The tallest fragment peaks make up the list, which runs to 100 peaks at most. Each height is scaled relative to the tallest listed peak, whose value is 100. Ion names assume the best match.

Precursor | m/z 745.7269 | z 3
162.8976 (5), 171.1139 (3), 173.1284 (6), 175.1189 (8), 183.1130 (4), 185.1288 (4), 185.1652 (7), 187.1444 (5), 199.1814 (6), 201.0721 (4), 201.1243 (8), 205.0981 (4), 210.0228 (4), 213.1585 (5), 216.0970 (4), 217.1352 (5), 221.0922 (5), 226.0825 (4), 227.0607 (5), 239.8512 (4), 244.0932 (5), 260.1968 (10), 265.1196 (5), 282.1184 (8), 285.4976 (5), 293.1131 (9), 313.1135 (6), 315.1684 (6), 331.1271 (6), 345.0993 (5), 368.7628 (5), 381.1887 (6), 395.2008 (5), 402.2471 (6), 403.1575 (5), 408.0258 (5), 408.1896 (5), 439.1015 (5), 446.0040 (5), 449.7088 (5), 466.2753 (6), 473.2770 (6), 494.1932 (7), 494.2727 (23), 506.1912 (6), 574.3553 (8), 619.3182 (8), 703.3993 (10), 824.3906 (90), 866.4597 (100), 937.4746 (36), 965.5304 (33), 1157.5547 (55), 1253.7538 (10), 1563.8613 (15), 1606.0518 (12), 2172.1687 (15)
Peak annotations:
171.1139	GL internal
173.1284	SL-CO internal
183.1130	SL-H2O internal
185.1652	LV-CO internal
187.1444	y3++
201.1243	SL internal
213.1585	LV internal
216.0970	TGG internal
221.0922	YG internal
226.0825	EN-H2O internal
244.0932	EN internal
260.1968	y2+
265.1196	YE-CO internal
282.1184	GSH internal
293.1131	YE internal
313.1135	ENS-H2O internal
315.1684	NSL internal
331.1271	ENS internal
381.1887	b4+
395.2008	GSHI internal
466.2753	a5+
494.2727	b5+
574.3553	y5+
703.3993	y6+
824.3906	b9+
866.4597	y7+
937.4746	b10+
965.5304	y8+
1157.5547	b12+
Candidate sequences:
1) VGSHITGGDIYGLVYENSLIK | near certain, 99%
Modified residues: none; Elemental formula: C101H159N25O32; Calculated mass: 2234.1583 Da; Precursor mass error: +0.3 ppm; Bond coverage: 11 of 20; Observed mass: 2234.159 Da; Order not shown by the fragments: V1-H4, T6-D9, Y11-G12, N17-S18, I20-K21

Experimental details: Enzyme used for proteolysis: trypsin. Instrument for these spectra: Q Exactive.